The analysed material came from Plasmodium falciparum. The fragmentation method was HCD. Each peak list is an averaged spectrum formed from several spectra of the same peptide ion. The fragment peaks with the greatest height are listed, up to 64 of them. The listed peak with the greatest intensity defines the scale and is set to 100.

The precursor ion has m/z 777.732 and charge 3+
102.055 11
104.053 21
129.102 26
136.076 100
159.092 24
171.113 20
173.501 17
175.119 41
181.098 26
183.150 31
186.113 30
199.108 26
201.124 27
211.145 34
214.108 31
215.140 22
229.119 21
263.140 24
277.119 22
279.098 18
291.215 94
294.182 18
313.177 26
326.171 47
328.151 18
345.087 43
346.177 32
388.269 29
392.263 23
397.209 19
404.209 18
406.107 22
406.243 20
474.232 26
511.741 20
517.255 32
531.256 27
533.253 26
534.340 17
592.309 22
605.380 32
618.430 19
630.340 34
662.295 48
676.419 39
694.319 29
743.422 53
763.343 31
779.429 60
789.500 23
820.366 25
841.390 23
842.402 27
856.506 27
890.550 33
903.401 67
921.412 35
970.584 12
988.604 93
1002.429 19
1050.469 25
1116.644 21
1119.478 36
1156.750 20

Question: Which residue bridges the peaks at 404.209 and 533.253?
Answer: The observed gap, 129.044, agrees with the residue mass of glutamate (E), 129.043.

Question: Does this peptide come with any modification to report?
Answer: Yes, specifically an iTRAQ 4-plex tag on the N-terminus and carbamidomethylation on C1.

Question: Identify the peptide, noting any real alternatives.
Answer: (itraq4)-C(cam)VEETGTFFEPTLAALFVR
How sure: 99%

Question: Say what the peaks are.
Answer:
175.119	y1 +R
534.340	y4 +LFV
605.380	y5 +A
676.419	y6 +A
789.500	y7 +L
890.550	y8 +T
1116.644	y10 +EP
404.209	b2 +(itraq4)-C(cam)V
533.253	b3 +E
662.295	b4 +E
763.343	b5 +T
820.366	b6 +G
921.412	b7 +T
903.401	b7-H2O
1050.469	b8-H2O
328.151	internal EPT
102.055	immonium E